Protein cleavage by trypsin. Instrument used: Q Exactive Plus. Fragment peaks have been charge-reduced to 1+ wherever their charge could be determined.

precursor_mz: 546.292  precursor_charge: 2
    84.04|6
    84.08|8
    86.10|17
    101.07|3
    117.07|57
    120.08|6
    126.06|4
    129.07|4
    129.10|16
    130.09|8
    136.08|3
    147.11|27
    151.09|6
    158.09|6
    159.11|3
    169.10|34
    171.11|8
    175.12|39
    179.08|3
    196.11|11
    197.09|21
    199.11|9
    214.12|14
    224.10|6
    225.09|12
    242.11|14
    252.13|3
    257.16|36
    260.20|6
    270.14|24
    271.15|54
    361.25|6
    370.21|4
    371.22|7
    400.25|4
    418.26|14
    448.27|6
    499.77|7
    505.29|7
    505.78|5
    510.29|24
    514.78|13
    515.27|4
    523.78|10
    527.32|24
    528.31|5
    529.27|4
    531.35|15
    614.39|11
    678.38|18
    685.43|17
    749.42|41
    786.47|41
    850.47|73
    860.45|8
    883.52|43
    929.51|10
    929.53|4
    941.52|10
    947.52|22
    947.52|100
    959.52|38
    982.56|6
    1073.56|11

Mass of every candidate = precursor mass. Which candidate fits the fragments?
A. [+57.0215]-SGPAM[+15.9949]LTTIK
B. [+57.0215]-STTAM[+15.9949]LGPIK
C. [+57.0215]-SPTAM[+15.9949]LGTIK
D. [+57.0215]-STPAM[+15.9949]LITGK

C: [+57.0215]-SPTAM[+15.9949]LGTIK. Looking at matched b and y ions, we get 4 for A, 3 for B, 10 for C and 6 for D.

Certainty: 0.85
Annotation: Imm-K-NH3 = 84.08 | Imm-L/I = 86.10 | a1 = 117.07 | y1-H2O = 129.10 | y1-NH3 = 130.09 | y1 = 147.11 | a2 = 214.12 | b2-H2O = 224.10 | b2 = 242.11 | int. PTA-H2O = 252.13 | y2 = 260.20 | int. PTA = 270.14 | y3 = 361.25 | y4-H2O = 400.25 | y4 = 418.26 | y5 = 531.35 | y6-CH4SO = 614.39 | y6 = 678.38 | y7-CH4SO = 685.43 | y7 = 749.42 | y8-CH4SO = 786.47 | y8 = 850.47 | y9-CH4SO = 883.52 | y9-H2O = 929.51 | y9 = 947.52